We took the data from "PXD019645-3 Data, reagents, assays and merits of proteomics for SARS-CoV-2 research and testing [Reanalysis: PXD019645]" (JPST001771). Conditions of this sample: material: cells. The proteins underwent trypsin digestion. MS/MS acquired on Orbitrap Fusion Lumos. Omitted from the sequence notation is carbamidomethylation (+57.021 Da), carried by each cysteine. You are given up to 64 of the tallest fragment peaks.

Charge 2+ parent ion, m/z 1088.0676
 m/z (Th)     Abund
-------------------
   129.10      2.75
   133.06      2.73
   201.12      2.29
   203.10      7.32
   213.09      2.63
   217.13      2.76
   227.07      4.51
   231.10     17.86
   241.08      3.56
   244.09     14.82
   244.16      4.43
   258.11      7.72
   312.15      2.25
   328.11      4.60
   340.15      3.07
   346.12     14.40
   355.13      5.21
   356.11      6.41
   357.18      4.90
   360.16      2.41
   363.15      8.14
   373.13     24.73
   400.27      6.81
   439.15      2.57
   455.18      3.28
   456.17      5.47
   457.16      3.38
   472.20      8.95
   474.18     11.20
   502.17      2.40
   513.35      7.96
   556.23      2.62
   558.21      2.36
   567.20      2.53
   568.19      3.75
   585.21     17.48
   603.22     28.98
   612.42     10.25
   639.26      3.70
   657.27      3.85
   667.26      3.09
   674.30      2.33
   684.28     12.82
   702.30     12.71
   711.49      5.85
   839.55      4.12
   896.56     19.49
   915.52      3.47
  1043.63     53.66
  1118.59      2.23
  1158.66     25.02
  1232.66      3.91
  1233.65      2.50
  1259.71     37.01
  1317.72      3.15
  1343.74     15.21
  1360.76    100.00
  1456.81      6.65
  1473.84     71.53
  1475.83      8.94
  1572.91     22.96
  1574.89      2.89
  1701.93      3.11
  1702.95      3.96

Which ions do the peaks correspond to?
[(244.16, "y2 +PK"), (400.27, "y3 +R"), (513.35, "y4 +L"), (612.42, "y5 +V"), (711.49, "y6 +V"), (839.55, "y7 +Q"), (896.56, "y8 +G"), (1043.63, "y9 +F"), (1158.66, "y10 +D"), (1259.71, "y11 +T"), (1360.76, "y12 +T"), (1473.84, "y13 +I"), (1572.91, "y14 +V"), (231.10, "b2 +TE"), (346.12, "b3 +D"), (474.18, "b4 +Q"), (603.22, "b5 +E"), (702.30, "b6 +V"), (129.10, "y1-H2O"), (1343.74, "y12-NH3"), (1456.81, "y13-NH3"), (213.09, "b2-H2O"), (328.11, "b3-H2O"), (456.17, "b4-H2O"), (457.16, "b4-NH3"), (684.28, "b6-H2O"), (203.10, "a2"), (674.30, "a6"), (244.09, "internal-DQ"), (258.11, "internal-QE"), (355.13, "internal-EDQ-H2O"), (357.18, "internal-QEV"), (373.13, "internal-EDQ"), (472.20, "internal-DQEV")]

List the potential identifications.
TEDQEVITTDFGQVVLRPK
Certainty: very strong, 99%

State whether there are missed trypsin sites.
The peptide contains none.

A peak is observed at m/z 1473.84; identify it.
Peak at m/z 1473.84, assigned y13: the last 13 residues (ITTDFGQVVLRPK), charge 1+.

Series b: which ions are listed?
b2, b3, b4, b5 and b6.